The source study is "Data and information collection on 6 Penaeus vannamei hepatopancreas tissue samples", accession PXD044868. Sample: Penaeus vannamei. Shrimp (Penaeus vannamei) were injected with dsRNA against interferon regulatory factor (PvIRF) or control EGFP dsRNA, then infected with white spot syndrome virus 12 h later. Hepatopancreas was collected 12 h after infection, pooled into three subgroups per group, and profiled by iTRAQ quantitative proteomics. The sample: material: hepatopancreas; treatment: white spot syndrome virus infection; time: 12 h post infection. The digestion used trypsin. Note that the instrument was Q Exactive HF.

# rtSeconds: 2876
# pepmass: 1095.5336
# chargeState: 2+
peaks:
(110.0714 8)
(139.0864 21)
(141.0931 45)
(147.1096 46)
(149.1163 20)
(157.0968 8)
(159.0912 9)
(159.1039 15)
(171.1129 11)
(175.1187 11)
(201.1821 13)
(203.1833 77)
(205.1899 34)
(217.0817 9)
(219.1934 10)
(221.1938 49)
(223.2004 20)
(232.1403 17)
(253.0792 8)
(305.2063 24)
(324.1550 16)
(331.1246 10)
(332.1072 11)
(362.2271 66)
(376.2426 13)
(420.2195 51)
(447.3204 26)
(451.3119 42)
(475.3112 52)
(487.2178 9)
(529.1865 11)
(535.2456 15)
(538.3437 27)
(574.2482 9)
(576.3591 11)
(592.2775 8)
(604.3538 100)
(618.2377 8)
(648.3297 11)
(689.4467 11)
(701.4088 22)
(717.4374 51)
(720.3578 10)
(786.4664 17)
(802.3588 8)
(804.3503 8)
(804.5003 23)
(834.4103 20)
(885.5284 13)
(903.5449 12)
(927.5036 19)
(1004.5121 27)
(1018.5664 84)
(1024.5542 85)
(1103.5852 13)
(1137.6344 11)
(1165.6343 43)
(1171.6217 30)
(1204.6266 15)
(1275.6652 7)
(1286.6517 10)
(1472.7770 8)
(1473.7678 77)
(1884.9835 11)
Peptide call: VASEDSGAPTATVGLWIDTGSR [0.99]
PTMs: none | Theoretical neutral mass: 2189.0600 Da | Mass error: -3.4 ppm | Source protein: Mitochondrial-processing peptidase subunit beta (C7M84_006669, A0A3R7STU0) | Position in protein: 57-78 | Taxon: Penaeus vannamei | Measured neutral mass: 2189.053 Da | Residues whose order the peaks leave open: V1-A2, S3-A8, P9-T10, G14-L15, T19-S21
Annotation: 159.0912 is imm W, 171.1129 is b2, 175.1187 is y1, 420.2195 is y4, 535.2456 is y5, 648.3297 is y6, 834.4103 is y7, 1004.5121 is y9, 1103.5852 is y10, 1204.6266 is y11, 1275.6652 is y12, 1473.7678 is y14